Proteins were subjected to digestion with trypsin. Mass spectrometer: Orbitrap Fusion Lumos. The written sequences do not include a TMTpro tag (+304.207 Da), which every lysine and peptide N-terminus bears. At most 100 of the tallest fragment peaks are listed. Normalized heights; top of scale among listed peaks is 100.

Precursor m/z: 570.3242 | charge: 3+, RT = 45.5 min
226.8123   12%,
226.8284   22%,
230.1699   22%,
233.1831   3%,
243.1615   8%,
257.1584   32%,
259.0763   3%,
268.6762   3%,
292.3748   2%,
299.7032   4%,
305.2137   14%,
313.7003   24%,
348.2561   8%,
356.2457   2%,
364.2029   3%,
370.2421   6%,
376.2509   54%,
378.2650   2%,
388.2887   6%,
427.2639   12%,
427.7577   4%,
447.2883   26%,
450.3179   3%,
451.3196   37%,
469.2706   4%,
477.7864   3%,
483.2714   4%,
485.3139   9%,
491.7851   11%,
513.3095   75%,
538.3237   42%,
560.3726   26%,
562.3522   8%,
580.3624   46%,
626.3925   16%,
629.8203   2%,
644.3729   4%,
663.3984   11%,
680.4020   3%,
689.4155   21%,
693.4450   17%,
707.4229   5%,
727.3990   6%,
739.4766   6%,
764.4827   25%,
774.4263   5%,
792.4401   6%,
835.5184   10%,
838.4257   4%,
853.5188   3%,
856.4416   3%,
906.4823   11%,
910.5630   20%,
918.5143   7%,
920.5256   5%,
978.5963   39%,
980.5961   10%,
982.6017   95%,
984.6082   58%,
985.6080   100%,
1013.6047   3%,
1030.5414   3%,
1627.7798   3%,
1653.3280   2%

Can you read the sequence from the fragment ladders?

With a charge of 3+, the precursor at m/z 570.3242 amounts to 1707.951 Da as a neutral molecule.

y ladder as read from the C-terminus, with water plus a proton (19.018) as the base:
y1 451.3196: +432.3018 = K(+304.21)
y2 580.3624: +129.0428 = E
y3 727.3990: +147.0366 = M(+15.99)
y4 856.4416: +129.0426 = E
MH+ minus the last y ion: 852.52 = an open gap

Series: b; read from: N-terminus; start: a proton (1.007):
b1 376.2509: +375.2436 = A with the terminal +304.21
b2 513.3095: +137.0586 = H
b3 626.3925: +113.0830 = L/I
b4 739.4766: +113.0841 = L/I
b5 853.5188: +114.0422 = N

So the match is AHILNEM[+15.9949]EK, and its mass works out to 1707.947 Da. These steps cannot tell L from I.

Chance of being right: 0.99
Peak annotations:
m/z 257.1584: b2++
m/z 305.2137: cleaved tag
m/z 313.7003: b3++
m/z 348.2561: a1
m/z 364.2029: y3++
m/z 370.2421: b4++
m/z 376.2509: b1
m/z 427.2639: b5++
m/z 451.3196: y1
m/z 483.2714: b6-NH3++
m/z 485.3139: a2
m/z 491.7851: b6++
m/z 513.3095: b2
m/z 562.3522: y2-H2O
m/z 580.3624: y2
m/z 626.3925: b3
m/z 629.8203: b8++
m/z 663.3984: y3-CH4SO
m/z 727.3990: y3
m/z 739.4766: b4
m/z 792.4401: y4-CH4SO
m/z 838.4257: y4-H2O
m/z 853.5188: b5
m/z 856.4416: y4
m/z 906.4823: y5-CH4SO